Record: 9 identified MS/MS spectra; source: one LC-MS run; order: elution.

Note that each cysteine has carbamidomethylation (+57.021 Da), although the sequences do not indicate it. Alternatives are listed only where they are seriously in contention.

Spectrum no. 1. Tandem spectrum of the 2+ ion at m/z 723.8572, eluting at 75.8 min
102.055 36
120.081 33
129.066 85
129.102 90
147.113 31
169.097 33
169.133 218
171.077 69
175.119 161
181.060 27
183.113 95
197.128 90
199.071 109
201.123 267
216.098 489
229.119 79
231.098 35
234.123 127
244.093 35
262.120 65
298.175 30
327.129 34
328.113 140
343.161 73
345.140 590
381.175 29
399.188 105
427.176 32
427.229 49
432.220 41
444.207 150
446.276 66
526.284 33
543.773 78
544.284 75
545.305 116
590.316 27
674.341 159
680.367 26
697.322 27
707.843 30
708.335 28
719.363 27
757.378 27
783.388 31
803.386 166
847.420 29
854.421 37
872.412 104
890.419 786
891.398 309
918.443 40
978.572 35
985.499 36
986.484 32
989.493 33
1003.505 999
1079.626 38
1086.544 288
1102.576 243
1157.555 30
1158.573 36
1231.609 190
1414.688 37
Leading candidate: TNEVLSEEIQER
P(correct): 0.99
Close rivals: none found
Mods: none | Calculated mass: 1445.6998 Da | Explained intensity: 67% | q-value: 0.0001 | Observed mass: 1445.700 Da
Ions assigned: 102.055 is imm. E | 175.119 is y1 | 183.113 is int LS-H2O | 199.071 is b2-NH3 | 201.123 is int LS | 216.098 is b2 | 229.119 is int EV | 244.093 is int NE | 327.129 is b3-H2O | 328.113 is b3-NH3 | 343.161 is int NEV | 345.140 is b3 | 427.176 is b4-NH3 | 432.220 is y3 | 444.207 is b4 | 545.305 is y4 | 674.341 is y5 | 803.386 is y6 | 872.412 is y7-H2O | 890.419 is y7 | 985.499 is y8-H2O | 986.484 is y8-NH3 | 1003.505 is y8 | 1102.576 is y9 | 1231.609 is y10

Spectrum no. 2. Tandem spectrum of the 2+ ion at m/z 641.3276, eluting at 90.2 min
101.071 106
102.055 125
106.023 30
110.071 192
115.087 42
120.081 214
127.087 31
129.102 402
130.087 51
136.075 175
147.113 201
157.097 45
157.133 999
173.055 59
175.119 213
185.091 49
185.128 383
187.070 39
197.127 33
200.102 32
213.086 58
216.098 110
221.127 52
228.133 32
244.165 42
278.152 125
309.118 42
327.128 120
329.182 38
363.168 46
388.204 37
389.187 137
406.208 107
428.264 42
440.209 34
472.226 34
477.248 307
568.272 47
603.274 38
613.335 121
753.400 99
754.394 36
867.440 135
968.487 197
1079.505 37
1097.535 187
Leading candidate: AIETNLYAQMK
P(correct): 0.99
Close rivals: none found
Mods: none | Calculated mass: 1280.6435 Da | Explained intensity: 72% | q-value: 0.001 | Observed mass: 1280.641 Da
Ions assigned: 101.071 is imm. Q | 102.055 is imm. E | 129.102 is y1-H2O | 130.087 is y1-NH3 | 136.075 is imm. Y | 147.113 is y1 | 157.133 is a2 | 185.128 is b2 | 200.102 is int AQ | 216.098 is int TN | 228.133 is int NL | 278.152 is y2 | 329.182 is int TNL | 363.168 is int YAQ | 388.204 is y3-H2O | 389.187 is y3-NH3 | 406.208 is y3 | 477.248 is y4 | 753.400 is y6 | 867.440 is y7 | 968.487 is y8 | 1079.505 is y9-H2O | 1097.535 is y9

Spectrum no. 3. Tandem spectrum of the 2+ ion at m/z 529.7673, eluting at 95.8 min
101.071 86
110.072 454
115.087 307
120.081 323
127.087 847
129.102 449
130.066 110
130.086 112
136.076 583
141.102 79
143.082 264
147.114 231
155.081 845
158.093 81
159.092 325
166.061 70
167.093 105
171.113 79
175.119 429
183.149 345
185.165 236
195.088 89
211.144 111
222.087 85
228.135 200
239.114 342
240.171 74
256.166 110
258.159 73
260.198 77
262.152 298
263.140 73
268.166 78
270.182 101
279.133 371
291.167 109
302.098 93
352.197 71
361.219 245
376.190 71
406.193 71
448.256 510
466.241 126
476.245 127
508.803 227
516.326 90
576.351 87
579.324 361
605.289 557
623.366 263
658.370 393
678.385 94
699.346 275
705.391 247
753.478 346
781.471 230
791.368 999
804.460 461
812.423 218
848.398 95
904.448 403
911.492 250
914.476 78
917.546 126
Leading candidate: GPLWDEVSR
P(correct): 0.98
Close rivals: none found
Mods: none | Calculated mass: 1057.5193 Da | Explained intensity: 33% | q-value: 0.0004 | Observed mass: 1057.520 Da
Ions assigned: 127.087 is a2 | 155.081 is b2 | 158.093 is y1-NH3 | 159.092 is imm. W | 175.119 is y1 | 240.171 is a3 | 262.152 is y2 | 268.166 is b3 | 361.219 is y3 | 605.289 is y5 | 791.368 is y6 | 904.448 is y7

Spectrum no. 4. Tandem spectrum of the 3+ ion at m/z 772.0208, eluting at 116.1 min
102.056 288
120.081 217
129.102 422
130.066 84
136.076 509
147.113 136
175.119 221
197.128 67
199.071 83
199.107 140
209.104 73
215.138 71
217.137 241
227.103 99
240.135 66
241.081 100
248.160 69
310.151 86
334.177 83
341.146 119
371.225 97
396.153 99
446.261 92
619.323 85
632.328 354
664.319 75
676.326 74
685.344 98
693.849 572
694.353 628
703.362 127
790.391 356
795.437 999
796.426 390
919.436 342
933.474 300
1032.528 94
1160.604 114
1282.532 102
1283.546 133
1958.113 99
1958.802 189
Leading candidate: AHTPWAGSSEEELESAGEGLEK
P(correct): 0.90
Close rivals: none found
Mods: none | Calculated mass: 2313.0397 Da | Explained intensity: 33% | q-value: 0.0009 | Observed mass: 2313.041 Da
Ions assigned: 102.056 is imm. E | 129.102 is y1-H2O | 130.066 is y2-NH3^2 | 147.113 is y1 | 209.104 is b2 | 310.151 is b3 | 371.225 is y3-H2O | 446.261 is y4 | 632.328 is y6 | 664.319 is b6 | 703.362 is y7 | 790.391 is y8 | 919.436 is y9 | 1032.528 is y10 | 1282.532 is b12 | 1283.546 is b12 13C

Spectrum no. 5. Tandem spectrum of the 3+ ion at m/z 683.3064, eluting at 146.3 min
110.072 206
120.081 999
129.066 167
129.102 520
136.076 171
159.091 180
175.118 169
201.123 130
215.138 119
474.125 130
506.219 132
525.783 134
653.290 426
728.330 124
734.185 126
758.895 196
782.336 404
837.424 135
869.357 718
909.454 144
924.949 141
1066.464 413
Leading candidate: KFPMFADNDLSEFDESR
P(correct): 0.90
Close rivals: none found
Mods: none | Calculated mass: 2046.8993 Da | Explained intensity: 58% | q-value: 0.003 | Observed mass: 2046.897 Da
Ions assigned: 120.081 is imm. F | 175.118 is y1 | 201.123 is int LS | 506.219 is y4 | 653.290 is y5 | 782.336 is y6 | 869.357 is y7 | 1066.464 is b9

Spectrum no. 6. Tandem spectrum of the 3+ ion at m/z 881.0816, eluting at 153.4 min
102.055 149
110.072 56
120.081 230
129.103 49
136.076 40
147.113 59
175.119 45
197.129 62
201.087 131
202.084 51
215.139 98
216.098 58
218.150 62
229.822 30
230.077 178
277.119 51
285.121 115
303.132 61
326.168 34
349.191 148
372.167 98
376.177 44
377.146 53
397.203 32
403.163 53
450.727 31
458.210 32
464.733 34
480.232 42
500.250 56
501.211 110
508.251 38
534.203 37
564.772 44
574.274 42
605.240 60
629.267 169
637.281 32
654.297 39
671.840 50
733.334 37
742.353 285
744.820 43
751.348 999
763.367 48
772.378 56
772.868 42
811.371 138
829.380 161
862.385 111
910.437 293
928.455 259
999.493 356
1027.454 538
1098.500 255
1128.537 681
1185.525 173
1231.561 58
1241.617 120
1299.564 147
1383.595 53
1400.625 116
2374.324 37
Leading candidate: AYHEQLSVAEITNSAFEPSSMMAK
P(correct): 0.99
Close rivals: none found
Mods: none | Calculated mass: 2640.2200 Da | Explained intensity: 91% | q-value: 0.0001 | Observed mass: 2640.223 Da
Ions assigned: 102.055 is imm. E | 110.072 is imm. H | 120.081 is imm. F | 129.103 is y1-H2O | 136.076 is imm. Y | 147.113 is y1 | 197.129 is int IT-H2O | 201.087 is int AE | 202.084 is int NS | 215.139 is int IT | 216.098 is int TN | 218.150 is y2 | 277.119 is int FE | 285.121 is int TNS-H2O | 303.132 is int TNS | 349.191 is y3 | 372.167 is b3 | 376.177 is y7^2 | 403.163 is int PSSM | 464.733 is b8^2 | 480.232 is y4 | 500.250 is b9^2 | 501.211 is b4 | 508.251 is int HEQL | 534.203 is int PSSMM | 564.772 is b10^2 | 605.240 is int PSSMMA | 629.267 is b5 | 654.297 is y6 | 671.840 is b12^2 | 733.334 is y7-H2O | 742.353 is b6 | 751.348 is y7 | 763.367 is b14-H2O^2 | 772.378 is b14^2 | 811.371 is b7-H2O | 829.380 is b7 | 862.385 is y8-H2O | 910.437 is b8-H2O | 928.455 is b8 | 999.493 is b9 | 1027.454 is y9 | 1098.500 is y10 | 1128.537 is b10 | 1185.525 is y11 | 1241.617 is b11 | 1299.564 is y12 | 1383.595 is y13-NH3 | 1400.625 is y13

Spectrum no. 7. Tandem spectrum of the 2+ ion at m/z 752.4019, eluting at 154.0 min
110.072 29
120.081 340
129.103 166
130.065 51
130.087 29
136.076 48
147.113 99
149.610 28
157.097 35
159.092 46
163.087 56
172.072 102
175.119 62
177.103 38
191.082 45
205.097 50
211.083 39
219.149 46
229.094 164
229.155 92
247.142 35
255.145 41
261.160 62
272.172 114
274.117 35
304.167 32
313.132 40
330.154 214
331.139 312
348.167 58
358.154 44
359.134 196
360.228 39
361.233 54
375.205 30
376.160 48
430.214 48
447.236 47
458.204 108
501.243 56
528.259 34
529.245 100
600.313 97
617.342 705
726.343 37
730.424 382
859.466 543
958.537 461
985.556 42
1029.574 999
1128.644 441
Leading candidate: GNGFVAVEIPFTPR
P(correct): 0.98
Close rivals: none found
Mods: none | Calculated mass: 1502.7882 Da | Explained intensity: 76% | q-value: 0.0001 | Observed mass: 1502.789 Da
Ions assigned: 120.081 is imm. F | 172.072 is b2 | 175.119 is y1 | 177.103 is int GF-CO | 205.097 is int GF | 211.083 is b3-H2O | 219.149 is int FV-CO | 229.094 is b3 | 247.142 is int FV | 255.145 is y2-NH3 | 272.172 is y2 | 304.167 is int GFV | 348.167 is a4 | 358.154 is b4-H2O | 359.134 is b4-NH3 | 375.205 is int GFVA | 376.160 is b4 | 458.204 is b5-NH3 | 528.259 is b6-H2O | 529.245 is b6-NH3 | 600.313 is y5-NH3 | 617.342 is y5 | 730.424 is y6 | 859.466 is y7 | 958.537 is y8 | 1029.574 is y9 | 1128.644 is y10

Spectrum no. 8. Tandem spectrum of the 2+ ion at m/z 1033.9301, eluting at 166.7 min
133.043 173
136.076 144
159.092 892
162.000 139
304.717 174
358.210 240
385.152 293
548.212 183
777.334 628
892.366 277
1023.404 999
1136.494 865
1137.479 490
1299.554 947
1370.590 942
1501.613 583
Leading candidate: ESWYMAYIMDTNEEER
P(correct): 0.90
Close rivals: none found
Mods: none | Calculated mass: 2065.8397 Da | Explained intensity: 77% | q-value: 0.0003 | Observed mass: 2065.846 Da
Ions assigned: 136.076 is imm. Y | 159.092 is imm. W | 385.152 is b3-H2O | 548.212 is b4-H2O | 777.334 is y6 | 892.366 is y7 | 1023.404 is y8 | 1136.494 is y9 | 1299.554 is y10 | 1370.590 is y11

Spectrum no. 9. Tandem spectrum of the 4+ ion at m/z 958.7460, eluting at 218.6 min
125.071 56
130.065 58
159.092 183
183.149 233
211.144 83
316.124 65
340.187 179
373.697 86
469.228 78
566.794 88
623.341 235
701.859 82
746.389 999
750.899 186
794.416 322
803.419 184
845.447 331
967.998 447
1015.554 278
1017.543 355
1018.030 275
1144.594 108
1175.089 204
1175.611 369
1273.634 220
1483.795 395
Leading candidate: RIPGLHQDTNISSVSITDVWEPIEEGLVPLEMTR
P(correct): 0.90
Close rivals: none found
Mods: none | Calculated mass: 3830.9513 Da | Explained intensity: 87% | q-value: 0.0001 | From protein: DNA/RNA-binding protein Alba-like domain-containing protein (SHCRBa_119_J13_F_480, A0A059Q012) | Protein positions: 70-103 | Observed mass: 3830.955 Da
Ions assigned: 159.092 is imm. W | 183.149 is int IP-CO | 211.144 is int IP | 340.187 is b9^3 | 373.697 is y6^2 | 469.228 is int EPIE | 566.794 is b10^2 | 623.341 is b11^2 | 701.859 is b13-NH3^2 | 746.389 is y6 | 750.899 is b14-H2O^2 | 794.416 is b15-H2O^2 | 803.419 is b15^2 | 845.447 is y7 | 967.998 is b18^2 | 1015.554 is y9 | 1017.543 is b19^2 | 1144.594 is y10 | 1175.089 is b21^2 | 1273.634 is y11 | 1483.795 is y13

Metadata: Digest: trypsin. Mass spectrometer: Q Exactive.